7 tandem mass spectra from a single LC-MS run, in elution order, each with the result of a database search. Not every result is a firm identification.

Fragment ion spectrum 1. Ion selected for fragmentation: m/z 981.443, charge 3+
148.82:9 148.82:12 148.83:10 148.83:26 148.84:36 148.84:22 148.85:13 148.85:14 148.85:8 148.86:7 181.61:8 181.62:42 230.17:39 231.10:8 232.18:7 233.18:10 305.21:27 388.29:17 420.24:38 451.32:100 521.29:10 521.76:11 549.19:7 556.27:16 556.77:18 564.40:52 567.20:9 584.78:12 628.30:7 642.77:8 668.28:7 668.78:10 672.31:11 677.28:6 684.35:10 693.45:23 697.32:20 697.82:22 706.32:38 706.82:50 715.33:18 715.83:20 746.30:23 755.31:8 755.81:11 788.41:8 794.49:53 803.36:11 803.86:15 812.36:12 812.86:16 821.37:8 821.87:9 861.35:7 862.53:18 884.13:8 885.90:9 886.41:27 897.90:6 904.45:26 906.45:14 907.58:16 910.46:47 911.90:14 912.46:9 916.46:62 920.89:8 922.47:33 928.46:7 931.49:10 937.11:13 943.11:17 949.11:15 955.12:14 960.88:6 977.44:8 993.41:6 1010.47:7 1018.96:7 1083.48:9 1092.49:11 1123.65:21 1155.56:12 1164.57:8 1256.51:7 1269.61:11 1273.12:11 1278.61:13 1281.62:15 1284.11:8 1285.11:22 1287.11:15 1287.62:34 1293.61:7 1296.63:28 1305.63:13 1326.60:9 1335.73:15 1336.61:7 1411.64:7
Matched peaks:
451.32 y1
564.40 y2
693.45 y3
794.49 y4
907.58 y5
1123.65 y7
1335.73 y9
420.24 b1
521.29 b2
684.35 b3
886.41 b5
521.76 b6(2+)
677.28 b9(2+)
556.27 b7-H3PO4(2+)
584.78 b8-H3PO4(2+)
628.30 b9-H3PO4(2+)
668.28 b9-H2O(2+)
668.78 b9-NH3(2+)
755.31 b11-H3PO4(2+)
861.35 b13-H3PO4(2+)
305.21 intact tag
556.77 b7-H3PO4(2+) M+1
755.81 b11-H3PO4(2+) M+1
Assignment: [+304.2071]-DTYSDRS[+79.9663]GSSS[+79.9663]PDSEITELK[+304.2071]
Posterior probability: 0.75
Alternative assignments: [+304.2071]-DTYSDRS[+79.9663]GSS[+79.9663]SPDSEITELK[+304.2071] (0.15); [+304.2071]-DTYSDRS[+79.9663]GS[+79.9663]SSPDSEITELK[+304.2071] (0.05)

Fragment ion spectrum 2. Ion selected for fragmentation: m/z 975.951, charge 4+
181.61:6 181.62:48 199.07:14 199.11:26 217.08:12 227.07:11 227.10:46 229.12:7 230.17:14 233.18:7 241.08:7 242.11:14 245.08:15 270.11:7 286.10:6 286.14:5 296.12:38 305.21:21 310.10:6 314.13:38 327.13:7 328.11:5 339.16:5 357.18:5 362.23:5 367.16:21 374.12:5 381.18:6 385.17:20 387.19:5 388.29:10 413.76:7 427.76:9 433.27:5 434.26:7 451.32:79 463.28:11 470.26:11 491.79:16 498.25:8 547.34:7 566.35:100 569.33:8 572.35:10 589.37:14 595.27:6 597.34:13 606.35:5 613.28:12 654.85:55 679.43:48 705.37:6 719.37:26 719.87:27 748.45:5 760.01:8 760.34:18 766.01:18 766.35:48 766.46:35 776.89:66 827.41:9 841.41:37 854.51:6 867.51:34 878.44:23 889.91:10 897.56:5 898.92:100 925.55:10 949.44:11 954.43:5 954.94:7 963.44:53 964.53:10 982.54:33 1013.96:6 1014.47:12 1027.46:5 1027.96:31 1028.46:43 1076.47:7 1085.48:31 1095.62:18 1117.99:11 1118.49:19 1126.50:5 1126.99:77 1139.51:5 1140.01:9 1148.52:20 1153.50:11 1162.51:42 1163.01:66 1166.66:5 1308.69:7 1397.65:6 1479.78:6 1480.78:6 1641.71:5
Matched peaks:
451.32 y1
566.35 y2
679.43 y3
766.46 y4
867.51 y5
434.26 y5(2+)
982.54 y6
1095.62 y7
1166.66 y8
1479.78 y11
362.23 b1
433.27 b2
589.37 b3
854.51 b6
427.76 b6(2+)
925.55 b7
463.28 b7(2+)
491.79 b8(2+)
597.34 b11(2+)
1308.69 b12
654.85 b12(2+)
719.37 b13(2+)
776.89 b14(2+)
841.41 b15(2+)
898.92 b16(2+)
963.44 b17(2+)
1027.96 b18(2+)
1085.48 b19(2+)
748.45 y4-H2O
964.53 y6-H2O
572.35 b3-NH3
889.91 b16-H2O(2+)
954.43 b17-H2O(2+)
954.94 b17-NH3(2+)
1076.47 b19-H2O(2+)
1126.99 b20-H3PO4(2+)
1162.51 b21-H3PO4(2+)
897.56 a7
199.07 int ES-H2O
199.11 int PE-CO
217.08 int ES
227.07 int DE-H2O
227.10 int PE
229.12 int LD
245.08 int DE
296.12 int PES-H2O
314.13 int PES
327.13 int PGGD
374.12 int EDE
385.17 int APES
387.19 int SALD
498.25 int PESAL
613.28 int PESALD
305.21 intact tag
719.87 b13(2+) M+1
1028.46 b18(2+) M+1
1163.01 b21-H3PO4(2+) M+1
1480.78 y11 M+1
Assignment: [+304.2071]-GARPPAAGPGGDEDEDEEDT[+79.9663]APESALDTSLDK[+304.2071]
Posterior probability: 0.98
Elemental formula: C146[13C]14H253N38[15N]4O68P | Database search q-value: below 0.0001

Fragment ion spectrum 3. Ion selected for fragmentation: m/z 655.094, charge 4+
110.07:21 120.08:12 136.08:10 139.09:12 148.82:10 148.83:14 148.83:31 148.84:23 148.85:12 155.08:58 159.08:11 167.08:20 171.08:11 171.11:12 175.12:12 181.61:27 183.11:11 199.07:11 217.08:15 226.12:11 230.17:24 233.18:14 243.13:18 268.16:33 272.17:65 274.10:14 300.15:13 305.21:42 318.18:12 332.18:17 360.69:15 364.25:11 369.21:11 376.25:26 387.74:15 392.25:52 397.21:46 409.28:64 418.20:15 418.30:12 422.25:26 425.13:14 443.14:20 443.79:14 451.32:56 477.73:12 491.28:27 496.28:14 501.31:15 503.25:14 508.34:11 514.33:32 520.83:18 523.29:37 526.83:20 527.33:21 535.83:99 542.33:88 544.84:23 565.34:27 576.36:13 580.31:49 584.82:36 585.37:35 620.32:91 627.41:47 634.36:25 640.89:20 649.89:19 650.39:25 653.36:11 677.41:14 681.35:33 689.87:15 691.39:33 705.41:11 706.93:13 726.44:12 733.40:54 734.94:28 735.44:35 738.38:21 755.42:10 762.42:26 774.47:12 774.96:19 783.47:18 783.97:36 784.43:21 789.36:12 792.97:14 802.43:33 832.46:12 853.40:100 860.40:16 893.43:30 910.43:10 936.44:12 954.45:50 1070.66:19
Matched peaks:
451.32 y1
409.28 y4(2+)
584.82 y7(2+)
634.36 y8(2+)
755.42 y10(2+)
832.46 y12(2+)
392.25 b1
523.29 b2
580.31 b3
681.35 b4
738.38 b5
853.40 b6
954.45 b7
443.79 y5-H3PO4(2+)
1070.66 y7-H3PO4
535.83 y7-H3PO4(2+)
585.37 y8-H3PO4(2+)
649.89 y9-H3PO4(2+)
689.87 y9-H2O(2+)
734.94 y11-H3PO4(2+)
783.47 y12-H3PO4(2+)
936.44 b7-H2O
364.25 a1
653.36 a4
268.16 int PGL
274.10 int TGD
300.15 int GLE
369.21 int TPGL
397.21 int PGLE
496.28 int PGLEV
305.21 intact tag
650.39 y9-H3PO4(2+) M+1
735.44 y11-H3PO4(2+) M+1
Assignment: [+304.2071]-SMGTGDTPGLEVPSS[+79.9663]PLRK[+304.2071]
Posterior probability: 0.95
Elemental formula: C97[13C]14H188N25[15N]4O38PS

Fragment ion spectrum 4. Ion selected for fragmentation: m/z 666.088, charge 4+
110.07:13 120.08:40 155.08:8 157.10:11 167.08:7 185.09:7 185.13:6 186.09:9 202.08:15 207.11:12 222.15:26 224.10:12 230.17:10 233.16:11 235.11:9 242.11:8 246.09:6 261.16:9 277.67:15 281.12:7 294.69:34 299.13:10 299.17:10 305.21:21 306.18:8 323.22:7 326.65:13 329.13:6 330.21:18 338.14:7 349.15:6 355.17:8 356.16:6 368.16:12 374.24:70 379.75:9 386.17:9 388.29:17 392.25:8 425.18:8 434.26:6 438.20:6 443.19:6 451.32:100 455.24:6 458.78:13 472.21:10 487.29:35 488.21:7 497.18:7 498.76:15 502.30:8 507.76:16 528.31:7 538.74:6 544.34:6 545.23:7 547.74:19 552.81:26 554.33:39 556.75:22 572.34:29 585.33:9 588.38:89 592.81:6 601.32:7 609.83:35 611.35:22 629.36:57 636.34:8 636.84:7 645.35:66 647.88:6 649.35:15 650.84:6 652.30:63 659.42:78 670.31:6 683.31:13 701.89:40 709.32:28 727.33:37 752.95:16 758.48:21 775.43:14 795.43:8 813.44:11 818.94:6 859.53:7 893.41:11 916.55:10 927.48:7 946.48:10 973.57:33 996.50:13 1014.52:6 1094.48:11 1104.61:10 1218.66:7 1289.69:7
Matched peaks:
451.32 y1
588.38 y2
294.69 y2(2+)
659.42 y3
330.21 y3(2+)
758.48 y4
379.75 y4(2+)
859.53 y5
916.55 y6
458.78 y6(2+)
973.57 y7
487.29 y7(2+)
1104.61 y8
552.81 y8(2+)
1218.66 y9
609.83 y9(2+)
1289.69 y10
645.35 y10(2+)
701.89 y11(2+)
775.43 y12(2+)
818.94 y13(2+)
472.21 b1
670.31 b3
727.33 b4
601.32 y9-NH3(2+)
636.34 y10-H2O(2+)
636.84 y10-NH3(2+)
572.34 b3-H3PO4
652.30 b3-H2O
629.36 b4-H3PO4
709.32 b4-H2O
813.44 b6-H3PO4
893.41 b6-H2O
927.48 b7-H3PO4
1014.52 b8-H3PO4
1094.48 b8-H2O
155.08 int GP
157.10 int PS-CO
167.08 int PS-H2O
185.09 int PS
185.13 int LA
186.09 int AN
202.08 int SN
207.11 int SF-CO
224.10 int GPS-H2O
233.16 int FL-CO
235.11 int SF
242.11 int GPS
246.09 int NM
261.16 int FL
281.12 int PSN-H2O
299.13 int PSN
299.17 int LAN
349.15 int NSF
356.16 int GPSN
386.17 int PSNS
110.07 Imm-H
120.08 Imm-F
305.21 intact tag
Assignment: [+304.2071]-S[+79.9663]PTGPSNSFLANMGGTVAHK[+304.2071]
Posterior probability: 0.99
Elemental formula: C100[13C]14H184N27[15N]4O37PS | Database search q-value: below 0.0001

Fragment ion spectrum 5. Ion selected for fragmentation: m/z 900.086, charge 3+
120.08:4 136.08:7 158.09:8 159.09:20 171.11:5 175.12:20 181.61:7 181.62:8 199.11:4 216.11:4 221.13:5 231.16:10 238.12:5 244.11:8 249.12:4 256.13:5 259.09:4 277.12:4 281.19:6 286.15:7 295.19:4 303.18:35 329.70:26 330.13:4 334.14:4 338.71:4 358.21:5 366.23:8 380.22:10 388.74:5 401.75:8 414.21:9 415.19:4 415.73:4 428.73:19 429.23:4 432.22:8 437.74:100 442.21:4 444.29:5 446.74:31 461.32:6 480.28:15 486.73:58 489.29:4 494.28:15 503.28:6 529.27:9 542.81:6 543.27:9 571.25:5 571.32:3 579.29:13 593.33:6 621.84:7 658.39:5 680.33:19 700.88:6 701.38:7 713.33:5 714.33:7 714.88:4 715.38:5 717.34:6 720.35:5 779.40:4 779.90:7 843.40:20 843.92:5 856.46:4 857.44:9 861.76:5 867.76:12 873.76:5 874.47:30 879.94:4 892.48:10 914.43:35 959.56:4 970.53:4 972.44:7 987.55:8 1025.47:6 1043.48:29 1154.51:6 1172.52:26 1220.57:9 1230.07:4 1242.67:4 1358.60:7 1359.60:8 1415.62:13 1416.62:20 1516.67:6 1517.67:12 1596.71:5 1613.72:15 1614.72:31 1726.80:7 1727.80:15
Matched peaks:
175.12 y1
303.18 y3
432.22 y4
579.29 y5
680.33 y6
843.40 y7
914.43 y8
1043.48 y9
1172.52 y10
1358.60 y11
1415.62 y12
1516.67 y13
1613.72 y14
1726.80 y15
461.32 b1
231.16 b1(2+)
295.19 b2(2+)
972.44 b5
486.73 b5(2+)
543.27 b6(2+)
158.09 y1-NH3
286.15 y3-NH3
414.21 y4-H2O
415.19 y4-NH3
1025.47 y9-H2O
1154.51 y10-H2O
658.39 b3-H3PO4
329.70 b3-H3PO4(2+)
380.22 b4-H3PO4(2+)
874.47 b5-H3PO4
437.74 b5-H3PO4(2+)
987.55 b6-H3PO4
494.28 b6-H3PO4(2+)
542.81 b7-H3PO4(2+)
593.33 b8-H3PO4(2+)
1242.67 b9-H3PO4
621.84 b9-H3PO4(2+)
714.88 b10-H3PO4(2+)
779.40 b11-H3PO4(2+)
843.92 b12-H3PO4(2+)
171.11 int PT-CO
199.11 int PT
216.11 int GW-CO
221.13 int TF-CO
238.12 int PTG-H2O
244.11 int GW
249.12 int TF
256.13 int PTG
259.09 int EE
277.12 int FE
330.13 int EEA
334.14 int FEG
442.21 int PTGW
571.25 int PTGWE
120.08 Imm-F
136.08 Imm-Y
159.09 Imm-W
715.38 b10-H3PO4(2+) M+1
779.90 b11-H3PO4(2+) M+1
1359.60 y11 M+1
1416.62 y12 M+1
Assignment: [+304.2071]-RQS[+79.9663]TDLPTGWEEAYTFEGAR
Posterior probability: 0.95
Elemental formula: C109[13C]7H174N29[15N]2O41P

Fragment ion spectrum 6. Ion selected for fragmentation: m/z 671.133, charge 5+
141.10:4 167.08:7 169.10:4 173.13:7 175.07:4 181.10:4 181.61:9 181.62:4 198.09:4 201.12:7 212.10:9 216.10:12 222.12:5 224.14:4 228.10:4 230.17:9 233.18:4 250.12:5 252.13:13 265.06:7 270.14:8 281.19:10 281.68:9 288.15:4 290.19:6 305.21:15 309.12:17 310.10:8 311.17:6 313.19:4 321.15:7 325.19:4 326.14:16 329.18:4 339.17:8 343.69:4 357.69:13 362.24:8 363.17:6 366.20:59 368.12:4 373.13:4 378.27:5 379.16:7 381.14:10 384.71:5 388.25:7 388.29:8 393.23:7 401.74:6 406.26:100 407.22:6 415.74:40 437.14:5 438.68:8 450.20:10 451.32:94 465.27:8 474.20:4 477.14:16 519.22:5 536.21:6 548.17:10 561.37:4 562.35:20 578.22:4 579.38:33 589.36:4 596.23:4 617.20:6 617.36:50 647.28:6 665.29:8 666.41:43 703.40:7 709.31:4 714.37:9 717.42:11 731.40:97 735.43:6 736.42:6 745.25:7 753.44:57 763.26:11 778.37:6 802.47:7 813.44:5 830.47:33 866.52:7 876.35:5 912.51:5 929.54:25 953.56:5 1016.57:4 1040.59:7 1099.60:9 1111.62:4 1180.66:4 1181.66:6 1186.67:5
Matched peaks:
451.32 y1
579.38 y2
290.19 y2(2+)
666.41 y3
753.44 y4
866.52 y5
953.56 y6
1040.59 y7
1111.62 y8
813.44 y13(2+)
406.26 b1
617.36 b3
731.40 b4
830.47 b5
929.54 b6
1016.57 b7
561.37 y2-H2O
562.35 y2-NH3
281.68 y2-NH3(2+)
325.19 y3-NH3(2+)
735.43 y4-H2O
736.42 y4-NH3
714.37 b4-NH3
912.51 b6-NH3
1099.60 b8-H3PO4
378.27 a1
589.36 a3
703.40 a4
802.47 a5
141.10 int PA-CO
169.10 int PA
173.13 int SL-CO
175.07 int SS
198.09 int SQ-H2O
201.12 int SL
212.10 int PN
216.10 int SQ
265.06 int PS[+79.9663]
270.14 int SSL-H2O
288.15 int SSL
311.17 int SQL-H2O
313.19 int NVV
326.14 int PNN
329.18 int SQL
368.12 int VST[+79.9663]
437.14 int ST[+79.9663]PA
477.14 int PS[+79.9663]PD
548.17 int PS[+79.9663]PDA
305.21 intact tag
Assignment: [+304.2071]-TPNNVVST[+79.9663]PAPS[+79.9663]PDASQLASSLSSQK[+304.2071]
Posterior probability: 0.65
Alternative assignments: [+304.2071]-TPNNVVST[+79.9663]PAPSPDAS[+79.9663]QLASSLSSQK[+304.2071] (0.25); [+304.2071]-TPNNVVSTPAPS[+79.9663]PDAS[+79.9663]QLASSLSSQK[+304.2071] (0.05)

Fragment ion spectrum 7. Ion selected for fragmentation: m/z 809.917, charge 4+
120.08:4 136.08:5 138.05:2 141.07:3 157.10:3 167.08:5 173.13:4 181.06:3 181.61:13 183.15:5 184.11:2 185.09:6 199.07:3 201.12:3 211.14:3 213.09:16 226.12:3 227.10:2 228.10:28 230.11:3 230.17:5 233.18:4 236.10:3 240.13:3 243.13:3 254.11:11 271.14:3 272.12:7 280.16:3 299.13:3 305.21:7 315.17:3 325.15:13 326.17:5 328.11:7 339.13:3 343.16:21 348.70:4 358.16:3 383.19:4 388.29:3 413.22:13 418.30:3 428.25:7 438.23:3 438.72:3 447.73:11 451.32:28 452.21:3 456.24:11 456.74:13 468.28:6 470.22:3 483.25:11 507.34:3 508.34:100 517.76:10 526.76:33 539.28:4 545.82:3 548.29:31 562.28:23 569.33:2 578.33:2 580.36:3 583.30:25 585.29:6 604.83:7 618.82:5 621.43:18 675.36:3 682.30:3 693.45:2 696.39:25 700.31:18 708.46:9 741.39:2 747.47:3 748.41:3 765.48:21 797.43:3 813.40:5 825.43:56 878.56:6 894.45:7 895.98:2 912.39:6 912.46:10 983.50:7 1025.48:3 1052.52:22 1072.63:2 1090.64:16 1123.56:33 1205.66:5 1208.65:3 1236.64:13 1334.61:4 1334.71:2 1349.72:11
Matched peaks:
451.32 y1
508.34 y2
621.43 y3
708.46 y4
765.48 y5
878.56 y6
1090.64 y8
545.82 y8(2+)
1205.66 y9
1334.71 y10
468.28 b1
583.30 b2
696.39 b3
825.43 b4
912.46 b5
983.50 b6
1334.61 b9
747.47 y5-H2O
1072.63 y8-H2O
894.45 b5-H2O
1052.52 b7-H3PO4
1123.56 b8-H3PO4
1236.64 b9-H3PO4
1349.72 b10-H3PO4
797.43 a4
157.10 int PS-CO
167.08 int PS-H2O
173.13 int SL-CO
183.15 int LP-CO
185.09 int PS
201.12 int SL
211.14 int LP
213.09 int DP
243.13 int LE
254.11 int PSS-H2O
272.12 int PSS
315.17 int GSLG
326.17 int PDL
328.11 int DPD
343.16 int PSSA
358.16 int DLE
383.19 int PDLG
456.24 int PSSAI
470.22 int PDLGS
585.29 int PSSAIE
136.08 Imm-Y
305.21 intact tag
Assignment: [+304.2071]-YDLESAS[+79.9663]AILPSSAIEDPDLGSLGK[+304.2071]
Posterior probability: 0.98
Elemental formula: C127[13C]14H229N28[15N]4O51P | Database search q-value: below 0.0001

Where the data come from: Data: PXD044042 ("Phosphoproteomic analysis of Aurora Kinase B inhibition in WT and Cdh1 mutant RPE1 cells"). The sample comes from Homo sapiens. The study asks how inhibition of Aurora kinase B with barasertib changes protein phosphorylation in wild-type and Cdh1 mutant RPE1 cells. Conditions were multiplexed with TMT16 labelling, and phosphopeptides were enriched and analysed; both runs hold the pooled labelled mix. Conditions of this sample: strain: RPE1; material: cells; tmt mix: wild type and Cdh1 mutant, barasertib and untreated. Digest: trypsin. MS/MS on Orbitrap Eclipse, fragmentation by HCD.